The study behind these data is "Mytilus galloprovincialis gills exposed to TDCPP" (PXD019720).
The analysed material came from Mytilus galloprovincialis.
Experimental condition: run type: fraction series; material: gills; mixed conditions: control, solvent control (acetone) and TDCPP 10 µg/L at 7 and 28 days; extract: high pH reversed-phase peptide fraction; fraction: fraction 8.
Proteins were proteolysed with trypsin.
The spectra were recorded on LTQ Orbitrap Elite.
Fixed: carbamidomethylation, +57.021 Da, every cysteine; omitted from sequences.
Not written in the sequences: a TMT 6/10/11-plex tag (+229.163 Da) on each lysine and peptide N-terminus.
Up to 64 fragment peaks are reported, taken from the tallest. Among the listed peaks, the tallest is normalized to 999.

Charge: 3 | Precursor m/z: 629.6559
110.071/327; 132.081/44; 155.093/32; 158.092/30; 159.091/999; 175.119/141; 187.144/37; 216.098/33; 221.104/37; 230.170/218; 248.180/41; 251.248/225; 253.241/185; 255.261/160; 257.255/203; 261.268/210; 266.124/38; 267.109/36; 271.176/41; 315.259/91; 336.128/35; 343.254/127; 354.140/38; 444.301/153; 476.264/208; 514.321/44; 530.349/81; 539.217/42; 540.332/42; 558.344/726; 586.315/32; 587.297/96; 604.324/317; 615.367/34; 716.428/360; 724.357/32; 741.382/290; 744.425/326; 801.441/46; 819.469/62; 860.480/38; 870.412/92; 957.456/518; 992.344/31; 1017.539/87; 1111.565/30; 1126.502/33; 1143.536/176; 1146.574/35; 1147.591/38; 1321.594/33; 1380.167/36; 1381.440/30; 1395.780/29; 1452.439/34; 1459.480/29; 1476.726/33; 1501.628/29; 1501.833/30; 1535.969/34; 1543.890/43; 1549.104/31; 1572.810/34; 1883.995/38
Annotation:
y(1) +R 175.119
y(4) +GML 476.264
y(5) +Q 604.324
y(6) +H 741.382
y(8) +SE 957.456
y(9) +W 1143.536
b(1) +I 343.254
b(2) +T 444.301
b(3) +N 558.344
b(4) +W 744.425
b(6) +WS 1017.539
b(7) +E 1146.574
y(1)-NH3 158.092
y(2)-NH3 271.176
y(5)-NH3 587.297
y(6)-NH3 724.357
y(9)-NH3 1126.502
b(3)-H2O 540.332
a(1) 315.259
a(3) 530.349
a(4) 716.428
int(TN) 216.098
int(HQ) 266.124
int(EH) 267.109
int(SEH-H2O) 336.128
int(SEH) 354.140
immonium H 110.071
immonium W 159.091
tag ion 230.170
Leading candidate: ITNWWSEHQGMLR
Estimated confidence: 99%
Mods: only the fixed ones; Mass error: -0.1 ppm; From protein: Radixin (MGAL_10B004859, A0A8B6D723); Measured neutral mass: 1885.946 Da; Residues whose order the peaks leave open: G10-L12